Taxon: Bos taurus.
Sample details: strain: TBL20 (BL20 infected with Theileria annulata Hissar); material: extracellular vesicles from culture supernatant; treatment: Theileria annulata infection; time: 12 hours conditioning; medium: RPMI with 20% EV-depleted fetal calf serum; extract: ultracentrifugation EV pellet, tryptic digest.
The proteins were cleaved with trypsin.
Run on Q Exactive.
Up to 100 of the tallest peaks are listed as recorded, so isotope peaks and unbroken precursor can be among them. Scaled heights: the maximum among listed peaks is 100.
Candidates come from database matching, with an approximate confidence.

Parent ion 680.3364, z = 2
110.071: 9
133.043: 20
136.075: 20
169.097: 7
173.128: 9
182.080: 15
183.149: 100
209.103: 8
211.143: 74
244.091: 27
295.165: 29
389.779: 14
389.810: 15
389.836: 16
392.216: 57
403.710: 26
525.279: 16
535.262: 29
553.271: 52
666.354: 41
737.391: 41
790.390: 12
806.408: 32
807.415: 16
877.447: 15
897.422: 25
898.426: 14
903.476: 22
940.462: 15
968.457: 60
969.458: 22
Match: AHGSSILAC(+57.02)APLY
Conf.: firm, 99%
Calculated mass: 1358.6653 Da
Mass error: -5.2 ppm
From protein: Integrin alpha-5 (ITGA5, Q27977)
Residues: 261-273
Protein's organism: Bos taurus
Specificity: one end was not made by the enzyme
Stretches of unproven order: A1-H2, G3-I6
Assigned peaks: Imm-H (110.071), Imm-C(cam) (133.043), Imm-Y (136.075), int. AP (169.097), y1 (182.080), int. PL-CO (183.149), b2 (209.103), int. PL (211.143), y2 (295.165), y3 (392.216), a6 (525.279), b6-H2O (535.262), b6 (553.271), b7 (666.354), b8 (737.391), b9 (897.422), b9 M+1 (898.426), a10 (940.462), b10 (968.457), b10 M+1 (969.458)